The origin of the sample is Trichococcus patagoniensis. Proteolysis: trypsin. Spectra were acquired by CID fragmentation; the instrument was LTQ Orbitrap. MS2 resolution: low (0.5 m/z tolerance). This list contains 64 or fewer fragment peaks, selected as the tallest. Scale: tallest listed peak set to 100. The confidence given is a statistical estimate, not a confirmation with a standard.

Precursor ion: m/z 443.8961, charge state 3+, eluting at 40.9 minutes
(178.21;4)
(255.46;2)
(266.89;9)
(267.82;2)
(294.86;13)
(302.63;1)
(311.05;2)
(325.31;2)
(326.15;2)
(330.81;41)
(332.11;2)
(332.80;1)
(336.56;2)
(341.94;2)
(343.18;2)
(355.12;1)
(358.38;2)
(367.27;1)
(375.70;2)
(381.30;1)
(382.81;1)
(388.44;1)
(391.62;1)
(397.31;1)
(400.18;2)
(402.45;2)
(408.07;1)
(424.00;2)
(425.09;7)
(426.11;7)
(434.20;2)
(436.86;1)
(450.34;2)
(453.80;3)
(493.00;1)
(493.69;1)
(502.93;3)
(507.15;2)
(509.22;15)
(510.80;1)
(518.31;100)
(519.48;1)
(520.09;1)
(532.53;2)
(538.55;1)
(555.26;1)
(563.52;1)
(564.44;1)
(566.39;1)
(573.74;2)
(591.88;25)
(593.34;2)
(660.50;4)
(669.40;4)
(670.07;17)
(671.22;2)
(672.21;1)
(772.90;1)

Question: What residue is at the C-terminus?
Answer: The residue is lysine (K).

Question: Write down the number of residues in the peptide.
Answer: 10 residues long.

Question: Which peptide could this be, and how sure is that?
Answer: FFEMDPLFRK (confidence 0.99)

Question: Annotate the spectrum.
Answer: 266.89 (a2), 294.86 (b2), 330.81 (y5++), 424.00 (b3), 453.80 (y7++), 509.22 (y8-H2O++), 518.31 (y8++), 591.88 (y9++), 660.50 (y5), 670.07 (b5), 671.22 (b5 iso1)